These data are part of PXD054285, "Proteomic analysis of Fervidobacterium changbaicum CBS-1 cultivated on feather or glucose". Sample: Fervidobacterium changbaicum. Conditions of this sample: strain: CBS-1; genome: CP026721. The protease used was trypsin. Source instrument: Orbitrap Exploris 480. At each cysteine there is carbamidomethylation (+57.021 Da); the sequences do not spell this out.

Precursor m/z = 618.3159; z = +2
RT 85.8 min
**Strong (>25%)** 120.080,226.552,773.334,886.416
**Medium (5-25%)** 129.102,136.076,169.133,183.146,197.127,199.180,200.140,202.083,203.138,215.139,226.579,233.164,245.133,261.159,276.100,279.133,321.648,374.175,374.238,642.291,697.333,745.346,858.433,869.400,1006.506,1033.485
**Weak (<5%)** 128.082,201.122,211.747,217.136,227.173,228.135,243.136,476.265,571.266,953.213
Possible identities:
1. HVGYNAMIFLA - 99%
Modified residues: none
Mass error: +0.3 ppm
Share of listed intensity explained: 52%
Bonds covered: 5 of 10
Measured neutral mass: 1234.617 Da
Termini: one end was not made by the enzyme
Order not fixed by the main ion series: H1-N5, L10-A11
Fragment annotation:
| m/z | ion |
|---|---|
| 120.080 | immonium F |
| 136.076 | immonium Y |
| 203.138 | y_2 |
| 233.164 | internal IF-CO |
| 261.159 | internal IF |
| 321.648 | b_6++ |
| 374.238 | internal IFL |
| 571.266 | b_5 |
| 642.291 | b_6 |
| 773.334 | b_7 |
| 869.400 | b_8-NH3 |
| 886.416 | b_8 |
| 1033.485 | b_9 |